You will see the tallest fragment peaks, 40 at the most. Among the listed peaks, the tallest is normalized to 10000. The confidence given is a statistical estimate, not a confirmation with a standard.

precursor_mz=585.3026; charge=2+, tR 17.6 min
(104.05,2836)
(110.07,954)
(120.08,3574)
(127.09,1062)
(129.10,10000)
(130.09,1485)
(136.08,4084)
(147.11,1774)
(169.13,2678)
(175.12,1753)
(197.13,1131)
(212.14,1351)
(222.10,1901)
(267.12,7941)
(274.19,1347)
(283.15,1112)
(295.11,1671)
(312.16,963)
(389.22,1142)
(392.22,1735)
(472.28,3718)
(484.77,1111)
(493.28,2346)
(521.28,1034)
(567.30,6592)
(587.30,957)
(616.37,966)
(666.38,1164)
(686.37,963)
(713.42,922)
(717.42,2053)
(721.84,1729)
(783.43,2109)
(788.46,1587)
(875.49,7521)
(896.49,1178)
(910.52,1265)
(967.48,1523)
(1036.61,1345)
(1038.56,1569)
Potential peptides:
1. MYSATLEQVK, probability 0.99
Mods: none
Chemical formula: C51H84N12O17S
Theoretical neutral mass: 1168.5798 Da
Mass error: +9.3 ppm
Share of listed intensity explained: 47%
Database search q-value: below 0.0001
Protein match: Uncharacterized protein (DEACI_0572, A0A8S0VVP9)
Taxon: Acididesulfobacillus acetoxydans
Measured neutral mass: 1168.591 Da
Identified fragments:
- 147.11: y_1 +K
- 616.37: y_5
- 717.42: y_6 +T
- 788.46: y_7 +A
- 875.49: y_8 +S
- 1038.56: y_9 +Y
- 295.11: b_2 +MY
- 129.10: y_1-H2O
- 130.09: y_1-NH3
- 267.12: a_2
- 104.05: immonium M
- 136.08: immonium Y
Apparently also in the isolation window: M(ox)KIKPLDDRVLVKPVDPVEK, 4+, precursor 584.59. Ions: b_3 389.22, y_4 472.28, y_5 587.30, y_7 783.43

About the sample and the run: Material from Acididesulfobacillus acetoxydans was analysed. The sample: strain: DSM 29876; material: cells; medium: anoxic basal medium with glycerol and yeast extract; time: mid-exponential phase; treatment: sulfate as electron acceptor (20 mM sulfate). enzyme=trypsin. The instrument in this experiment was Orbitrap Exploris 480; ions were fragmented by HCD.